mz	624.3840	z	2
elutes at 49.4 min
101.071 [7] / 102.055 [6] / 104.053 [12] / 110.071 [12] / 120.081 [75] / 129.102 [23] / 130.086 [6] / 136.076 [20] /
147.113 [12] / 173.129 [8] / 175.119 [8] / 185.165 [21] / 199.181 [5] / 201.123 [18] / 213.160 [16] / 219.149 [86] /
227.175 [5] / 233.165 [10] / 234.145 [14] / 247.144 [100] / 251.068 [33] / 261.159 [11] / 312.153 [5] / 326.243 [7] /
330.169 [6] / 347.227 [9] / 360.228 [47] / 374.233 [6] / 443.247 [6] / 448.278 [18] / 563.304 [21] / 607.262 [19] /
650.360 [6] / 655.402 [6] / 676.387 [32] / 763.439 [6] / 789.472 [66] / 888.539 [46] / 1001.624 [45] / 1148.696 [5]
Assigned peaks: 147.113 = y1; 234.145 = y2; 347.227 = y3; 448.278 = y4; 563.304 = y5; 676.387 = y6; 789.472 = y7; 888.539 = y8; 1001.624 = y9; 1148.696 = y10; 247.144 = b2; 360.228 = b3; 129.102 = y1-18; 130.086 = y1-17; 219.149 = a2; 173.129 = internal-LS-28; 185.165 = internal-LV-28; 199.181 = internal-LL-28; 201.123 = internal-LS; 213.160 = internal-LV; 227.175 = internal-LL; 233.165 = internal-FL-28; 261.159 = internal-FL; 312.153 = internal-LDT-18; 326.243 = internal-LVL; 330.169 = internal-LDT; 443.247 = internal-LLDT; 120.081 = F immonium
Shortlist:
- VFLVLLDTLSK | 0.99
Modifications: none; Elemental formula: C60H102N12O16; Matched intensity: 84%; Cleavages seen: 10 of 10; Protein: PROP1-like PPR domain-containing protein (PMEA_00026803, A0AAU9XN12); Order not fixed by the main ion series: none

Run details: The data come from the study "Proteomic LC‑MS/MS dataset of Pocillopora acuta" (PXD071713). Origin (species): Pocillopora acuta. Experimental condition: material: whole larvae (pool of 10); time: stage 4 settler. Proteins were subjected to digestion with trypsin. The instrument was Q Exactive HF, and the fragmentation method was HCD.